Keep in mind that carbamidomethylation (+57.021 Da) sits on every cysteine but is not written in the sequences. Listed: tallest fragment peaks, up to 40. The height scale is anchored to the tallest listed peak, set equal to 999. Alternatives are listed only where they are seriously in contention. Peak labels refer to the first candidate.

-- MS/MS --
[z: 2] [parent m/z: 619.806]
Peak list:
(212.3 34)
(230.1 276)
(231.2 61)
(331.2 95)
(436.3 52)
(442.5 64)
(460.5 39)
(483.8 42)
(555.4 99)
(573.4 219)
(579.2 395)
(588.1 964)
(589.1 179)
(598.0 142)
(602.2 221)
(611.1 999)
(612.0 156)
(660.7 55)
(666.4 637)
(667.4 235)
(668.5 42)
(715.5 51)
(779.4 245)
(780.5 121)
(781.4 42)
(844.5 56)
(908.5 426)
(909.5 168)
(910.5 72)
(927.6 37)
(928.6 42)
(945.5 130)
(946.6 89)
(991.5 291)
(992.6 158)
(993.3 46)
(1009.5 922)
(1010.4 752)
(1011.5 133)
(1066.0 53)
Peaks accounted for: 436.3: y3 +M[Oxidation]NR | 579.2: y4 +E[Methyl] | 666.4: y5 +S | 779.4: y6 +I | 908.5: y7 +E | 1009.5: y8 +T | 230.1: b2 +TK | 331.2: b3 +T | 460.5: b4 +E | 573.4: b5 +I | 991.5: y8-H2O | 212.3: b2-H2O | 555.4: b5-H2O | 611.1: precursor-H2O(2+) | 667.4: y5 isotope | 780.5: y6 isotope | 909.5: y7 isotope | 992.6: y8-H2O isotope | 1010.4: y8 isotope
Top hit: TKTEISE[Methyl]M[Oxidation]NR
ID confidence: high
Formula: C49H87N15O20S | Theoretical neutral mass: 1237.5973 Da | Intensity explained: 70% | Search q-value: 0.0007 | Taxon: Homo sapiens

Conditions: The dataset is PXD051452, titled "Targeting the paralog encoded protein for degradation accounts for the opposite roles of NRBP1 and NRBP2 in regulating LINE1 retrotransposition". The sample was obtained from Homo sapiens. Recorded for this sample: strain: MCF-7; material: cells; extract: immunoprecipitate, in-gel trypsin digest. Enzymatic digestion was performed using trypsin. Low-resolution MS/MS; allow 0.5 m/z on fragment masses.